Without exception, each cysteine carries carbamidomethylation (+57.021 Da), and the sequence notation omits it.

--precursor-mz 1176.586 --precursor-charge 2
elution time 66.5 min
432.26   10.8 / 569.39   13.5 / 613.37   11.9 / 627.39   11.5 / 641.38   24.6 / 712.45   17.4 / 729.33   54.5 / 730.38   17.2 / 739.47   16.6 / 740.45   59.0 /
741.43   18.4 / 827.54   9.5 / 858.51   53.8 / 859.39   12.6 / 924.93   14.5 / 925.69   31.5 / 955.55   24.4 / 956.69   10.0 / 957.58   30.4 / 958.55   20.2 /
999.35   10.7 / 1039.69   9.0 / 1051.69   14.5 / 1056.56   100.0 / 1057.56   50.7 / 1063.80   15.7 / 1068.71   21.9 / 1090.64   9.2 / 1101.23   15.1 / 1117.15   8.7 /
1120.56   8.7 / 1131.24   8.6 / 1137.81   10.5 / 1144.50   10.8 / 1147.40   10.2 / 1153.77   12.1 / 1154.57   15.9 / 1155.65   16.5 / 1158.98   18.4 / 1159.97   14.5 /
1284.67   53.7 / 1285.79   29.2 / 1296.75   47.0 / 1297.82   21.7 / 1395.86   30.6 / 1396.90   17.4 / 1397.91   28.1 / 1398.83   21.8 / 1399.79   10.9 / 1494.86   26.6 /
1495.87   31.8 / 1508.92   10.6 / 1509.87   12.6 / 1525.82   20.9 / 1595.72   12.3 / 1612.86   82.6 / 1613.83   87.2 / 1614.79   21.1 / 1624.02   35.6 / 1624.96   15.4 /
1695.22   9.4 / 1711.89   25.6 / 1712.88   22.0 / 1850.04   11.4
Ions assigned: y3+ +WAR 432.26, y4+ +H 569.39, y5+ +C 729.33, y6+ +E 858.51, y7+ +V 957.58, y8+ +V 1056.56, y10+ +LD 1284.67, y11+ +L 1397.91, y12+ +Q 1525.82, y13+ +S 1612.86, y14+ +V 1711.89, b5+ 641.38, b6+ +V 740.45, b7+ +S 827.54, b8+ +Q 955.55, b9+ +L 1068.71, b11+ +LD 1296.75, b12+ +V 1395.86, b13+ +V 1494.86, b14+ +E 1624.02, y9-NH3+ 1154.57, b9-NH3+ 1051.69, a5+ 613.37, a6+ 712.45, y5+ 13C 730.38, b6+ 13C 741.43, y6+ 13C 859.39, b8+ 13C 956.69, y7+ 13C 958.55, y8+ 13C 1057.56, y10+ 13C 1285.79, b11+ 13C 1297.82, b12+ 13C 1396.90, y11+ 13C 1398.83, y13+ 13C 1613.83, b14+ 13C 1624.96, y14+ 13C 1712.88
Interpretation: LNEFHVSQLLDVVECHWAR
Confidence in the match: 99%
Modifications: only the fixed ones; Chemical formula: C105H158N30O30S; Backbone bonds with an ion: 11 of 18; Order taken from the database: L1-H5, L10-D11, W17-R19

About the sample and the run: Sampled organism(s): Trypanosoma brucei brucei TREU927. Conditions of this sample: strain: TREU927; material: affinity-purified mitoribosomal small subunit assembly intermediate. Protease for the digest: trypsin. Which instrument? LTQ Orbitrap Elite. Low-resolution MS/MS; allow 0.5 m/z on fragment masses.